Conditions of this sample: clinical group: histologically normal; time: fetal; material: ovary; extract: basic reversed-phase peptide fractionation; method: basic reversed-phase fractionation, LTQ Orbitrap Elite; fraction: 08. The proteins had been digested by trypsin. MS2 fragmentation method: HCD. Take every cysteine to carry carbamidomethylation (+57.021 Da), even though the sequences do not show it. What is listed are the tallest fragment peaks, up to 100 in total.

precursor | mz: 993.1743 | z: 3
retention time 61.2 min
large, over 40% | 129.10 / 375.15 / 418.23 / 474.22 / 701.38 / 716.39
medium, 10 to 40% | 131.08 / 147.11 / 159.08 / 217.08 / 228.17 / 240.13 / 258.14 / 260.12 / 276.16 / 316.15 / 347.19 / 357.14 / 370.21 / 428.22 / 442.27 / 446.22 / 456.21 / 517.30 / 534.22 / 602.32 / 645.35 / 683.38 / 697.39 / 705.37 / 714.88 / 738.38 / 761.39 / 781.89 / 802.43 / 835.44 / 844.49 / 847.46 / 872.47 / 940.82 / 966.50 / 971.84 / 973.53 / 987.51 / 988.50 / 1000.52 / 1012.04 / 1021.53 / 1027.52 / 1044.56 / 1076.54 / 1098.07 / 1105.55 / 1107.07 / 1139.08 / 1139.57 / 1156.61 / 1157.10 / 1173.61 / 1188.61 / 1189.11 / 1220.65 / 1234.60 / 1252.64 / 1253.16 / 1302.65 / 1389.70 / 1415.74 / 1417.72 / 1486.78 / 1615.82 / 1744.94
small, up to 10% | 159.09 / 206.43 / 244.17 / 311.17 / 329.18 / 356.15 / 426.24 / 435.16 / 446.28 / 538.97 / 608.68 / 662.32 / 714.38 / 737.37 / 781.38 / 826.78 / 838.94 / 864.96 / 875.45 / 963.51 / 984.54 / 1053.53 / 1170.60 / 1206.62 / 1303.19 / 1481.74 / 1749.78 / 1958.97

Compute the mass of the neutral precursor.
Neutral mass = 3 × (m/z − 1.00728) = 2976.501 Da.

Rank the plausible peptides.
SATDVKVTADM[Oxidation]VKEALEEAEKAQVAAEK (confident, 99%)

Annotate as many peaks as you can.
129.10 (y1-H2O) | 131.08 (a2) | 147.11 (y1) | 159.08 (b2) | 217.08 (int(TD)) | 228.17 (int(VK)) | 258.14 (y2-H2O) | 260.12 (b3) | 276.16 (y2) | 316.15 (int(TDV)) | 329.18 (y3-H2O) | 347.19 (y3) | 357.14 (b4-H2O) | 370.21 (int(AQVA)) | 375.15 (b4) | 418.23 (y4) | 435.16 (int(TADM[Oxidation])) | 442.27 (int(DVKV)) | 446.22 (a5) | 456.21 (b5-H2O) | 474.22 (b5) | 517.30 (y5) | 602.32 (b6) | 645.35 (y6) | 683.38 (b7-H2O) | 701.38 (b7) | 716.39 (y7) | 737.37 (b14-H2O^2) | 781.89 (b15^2) | 802.43 (b8) | 844.49 (y8) | 872.47 (y16^2) | 971.84 (parent-CH4SO^3) | 973.53 (y9) | 988.50 (b10) | 1044.56 (y10) | 1107.07 (y21-CH4SO^2) | 1139.08 (y21^2) | 1170.60 (b12-CH4SO) | 1173.61 (y11) | 1188.61 (y22^2) | 1189.11 (y22^2+i) | 1220.65 (y23-CH4SO^2) | 1234.60 (b12) | 1252.64 (y23^2) | 1302.65 (y12) | 1415.74 (y13) | 1486.78 (y14) | 1615.82 (y15)